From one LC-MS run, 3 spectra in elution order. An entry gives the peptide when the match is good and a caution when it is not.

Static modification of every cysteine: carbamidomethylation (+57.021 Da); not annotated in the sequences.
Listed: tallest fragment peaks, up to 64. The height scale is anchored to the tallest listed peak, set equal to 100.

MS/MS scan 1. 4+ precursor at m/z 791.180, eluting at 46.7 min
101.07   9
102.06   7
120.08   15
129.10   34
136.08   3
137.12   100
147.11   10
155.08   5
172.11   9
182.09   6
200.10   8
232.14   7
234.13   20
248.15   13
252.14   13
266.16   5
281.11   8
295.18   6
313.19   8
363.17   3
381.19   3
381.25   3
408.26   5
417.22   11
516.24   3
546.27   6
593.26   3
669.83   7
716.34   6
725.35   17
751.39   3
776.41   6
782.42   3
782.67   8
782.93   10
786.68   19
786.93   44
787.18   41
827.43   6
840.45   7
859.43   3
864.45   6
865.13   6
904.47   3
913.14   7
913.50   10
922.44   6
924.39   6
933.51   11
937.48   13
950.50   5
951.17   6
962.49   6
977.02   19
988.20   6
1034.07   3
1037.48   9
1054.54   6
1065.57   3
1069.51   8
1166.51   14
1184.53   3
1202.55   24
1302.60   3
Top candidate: QALLKQGQDNLSSVKETQKKWAEQYLK - fairly high, 90%
Modifications: none | Theoretical neutral mass: 3160.6881 Da | Taxon: Homo sapiens
Annotated peaks: 101.07 is a1, 102.06 is imm. E, 129.10 is y1-H2O, 136.08 is imm. Y, 147.11 is y1, 172.11 is a2, 182.09 is b2-H2O, 200.10 is b2, 295.18 is b3-H2O, 313.19 is b3, 408.26 is b4-H2O, 751.39 is y6, 776.41 is y12^2, 786.68 is precursor-H2O^4, 786.93 is precursor-NH3^4, 787.18 is precursor-NH3^4 M+1, 827.43 is y21^3, 840.45 is y13^2, 933.51 is y15^2, 937.48 is y7, 950.50 is y24^3, 977.02 is y16^2, 988.20 is y25^3, 1065.57 is y8

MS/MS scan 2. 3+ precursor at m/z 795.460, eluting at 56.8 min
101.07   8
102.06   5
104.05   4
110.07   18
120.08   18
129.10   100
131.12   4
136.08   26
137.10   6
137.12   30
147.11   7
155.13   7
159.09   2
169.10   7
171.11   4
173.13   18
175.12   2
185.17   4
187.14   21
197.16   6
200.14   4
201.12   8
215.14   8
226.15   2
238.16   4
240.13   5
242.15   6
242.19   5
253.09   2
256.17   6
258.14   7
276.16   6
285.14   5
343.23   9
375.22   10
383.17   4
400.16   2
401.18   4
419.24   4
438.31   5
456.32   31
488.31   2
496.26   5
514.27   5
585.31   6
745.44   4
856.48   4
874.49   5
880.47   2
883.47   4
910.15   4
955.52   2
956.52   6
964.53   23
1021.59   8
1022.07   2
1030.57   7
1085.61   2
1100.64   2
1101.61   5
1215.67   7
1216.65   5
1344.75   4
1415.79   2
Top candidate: TLKIPAMTIAKNAGVEGSLIVEK picked at isotope +1 - fairly high, 90%
Modifications: none | Theoretical neutral mass: 2382.3556 Da | Taxon: Homo sapiens
Annotated peaks: 102.06 is imm. E, 104.05 is imm. M, 129.10 is y1-H2O, 147.11 is y1, 187.14 is a2, 215.14 is b2, 258.14 is y2-H2O, 276.16 is y2, 343.23 is b3, 375.22 is y3, 401.18 is PAMT internal, 438.31 is b4-H2O, 456.32 is b4, 488.31 is y4, 514.27 is PAMTI internal, 585.31 is PAMTIA internal, 856.48 is y8-H2O, 874.49 is y8, 955.52 is y19-H2O^2, 964.53 is y19^2, 1030.57 is y10, 1101.61 is y11

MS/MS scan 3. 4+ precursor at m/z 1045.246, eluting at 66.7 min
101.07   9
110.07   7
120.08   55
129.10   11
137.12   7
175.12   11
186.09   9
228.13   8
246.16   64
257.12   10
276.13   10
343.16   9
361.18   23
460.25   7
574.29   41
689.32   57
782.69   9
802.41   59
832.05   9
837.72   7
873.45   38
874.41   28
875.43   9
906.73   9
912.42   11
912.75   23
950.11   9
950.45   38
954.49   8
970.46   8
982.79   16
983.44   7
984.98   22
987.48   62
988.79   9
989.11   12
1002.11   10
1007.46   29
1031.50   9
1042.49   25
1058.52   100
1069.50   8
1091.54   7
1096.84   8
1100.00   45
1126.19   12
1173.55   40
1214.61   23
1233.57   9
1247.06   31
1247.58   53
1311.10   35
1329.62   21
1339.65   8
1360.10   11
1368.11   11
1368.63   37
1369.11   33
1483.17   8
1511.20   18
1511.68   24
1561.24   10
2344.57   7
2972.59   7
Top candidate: VTSHQNRVGPDTERIYDDDFFQN[Deamidated]LDGVANALDNVDAR - low, 50%; VTSHQNRVGPDTERIYDDDFFQNLDGVANALDNVDAR picked at isotope +1 - low, 40%; VTSHQNRVGPDTERIYDDDFFQ[Deamidated]NLDGVANALDNVDAR - very low, 5%
Taxon: Homo sapiens
Annotated peaks under the best match: 101.07 is imm. Q, 110.07 is imm. H, 120.08 is imm. F, 175.12 is y1, 186.09 is AN internal, 228.13 is GVA internal, 246.16 is y2, 257.12 is ANA internal, 276.13 is FQ internal, 343.16 is LDN internal, 361.18 is y3, 460.25 is y4, 574.29 is y5, 689.32 is y6, 782.69 is b20^3, 802.41 is y7, 873.45 is y8, 874.41 is b22^3, 912.75 is b23^3, 950.45 is b24^3, 970.46 is y9-NH3, 984.98 is b17^2, 987.48 is y9, 988.79 is b25^3, 1042.49 is b18^2, 1058.52 is y10, 1100.00 is b19^2, 1126.19 is b30^3, 1173.55 is b20^2, 1214.61 is y12, 1247.06 is b21^2, 1311.10 is b22^2, 1329.62 is y13, 1360.10 is b23-NH3^2, 1368.63 is b23^2, 1511.20 is b26^2

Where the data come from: Derived from Homo sapiens. The sample: strain: MCF-7; material: cell lysate; method: SILAC, Q Exactive; silac pair: MCF-7 vs MCF-7 control. Proteins were digested with trypsin. Dissociation method: HCD.